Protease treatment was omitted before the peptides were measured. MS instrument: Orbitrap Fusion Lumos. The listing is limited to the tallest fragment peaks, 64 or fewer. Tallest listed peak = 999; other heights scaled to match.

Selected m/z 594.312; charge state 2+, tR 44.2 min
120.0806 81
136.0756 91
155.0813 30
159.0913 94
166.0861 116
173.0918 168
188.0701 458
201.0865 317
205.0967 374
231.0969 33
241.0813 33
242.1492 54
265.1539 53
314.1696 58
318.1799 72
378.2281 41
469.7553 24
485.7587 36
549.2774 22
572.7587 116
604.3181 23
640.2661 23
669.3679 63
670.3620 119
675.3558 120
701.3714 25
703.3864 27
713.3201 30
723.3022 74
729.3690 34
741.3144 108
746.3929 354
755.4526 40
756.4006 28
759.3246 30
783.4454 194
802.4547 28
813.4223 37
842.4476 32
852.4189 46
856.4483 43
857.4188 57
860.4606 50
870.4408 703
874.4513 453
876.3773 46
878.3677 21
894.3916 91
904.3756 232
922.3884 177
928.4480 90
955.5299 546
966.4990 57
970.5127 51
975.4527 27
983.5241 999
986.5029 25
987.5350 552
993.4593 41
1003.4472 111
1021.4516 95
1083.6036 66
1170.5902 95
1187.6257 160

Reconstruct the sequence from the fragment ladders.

The precursor sits at m/z 594.312 with charge 2+, so the neutral mass is 1186.609 Da.

y fragments, read from the C-terminus, starting with one water and one proton (19.018):
y1 205.0967: +186.0789 = W
y2 318.1799: +113.0832 = L/I
y ion 675.3558: +357.1759 = an open gap
y ion 746.3929: +71.0371 = A
y ion 874.4513: +128.0584 = Q
y ion 987.5350: +113.0837 = L/I
The last y ion falls 200.08 short of MH+, which corresponds to possibly A + E, or C + P (order not shown)

b series (read from the N-terminus; start 1.007, a proton):
b2 201.0865: +200.0792 = possibly A + E, or C + P (order not shown)
b3 314.1696: +113.0831 = L/I
b ion 669.3679: +355.1983 = an open gap
b ion 756.4006: +87.0327 = S
b ion 870.4408: +114.0402 = N
b ion 983.5241: +113.0833 = L/I
Delta mass, final b ion to full peptide (MH+ minus water): 186.08 = W

Between the cleavages of b 669.3679 and y 675.3558, by the precursor mass: 156.10 = R

Combined: {200.0792}LQARSNLW. These steps give only the mass of each gap. Leu and Ile weigh the same, so both are written L.

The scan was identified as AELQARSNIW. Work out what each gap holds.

- AE: calculated 200.080, observed 200.0792
Calculated mass 1186.609 Da; observed 1186.609 Da.

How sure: 99%
Peak labels: 205.0967 [y(1)], 318.1799 [y(2)], 675.3558 [y(5)], 746.3929 [y(6)], 874.4513 [y(7)], 987.5350 [y(8)], 201.0865 [b(2)], 314.1696 [b(3)], 669.3679 [b(6)], 756.4006 [b(7)], 870.4408 [b(8)], 983.5241 [b(9)], 729.3690 [y(6)-NH3], 856.4483 [y(7)-H2O], 857.4188 [y(7)-NH3], 970.5127 [y(8)-NH3], 485.7587 [y(8)-NH3²⁺], 966.4990 [b(9)-NH3], 173.0918 [a(2)], 842.4476 [a(8)], 955.5299 [a(9)], 242.1492 [LQ internal], 159.0913 [imm. W]
Probable second peptide in the scan: EEDQRTYVF [z=2] - 166.0861 [y(1)], 265.1539 [y(2)], 759.3246 [b(6)], 813.4223 [y(6)], 922.3884 [b(7)], 928.4480 [y(7)], 1021.4516 [b(8)]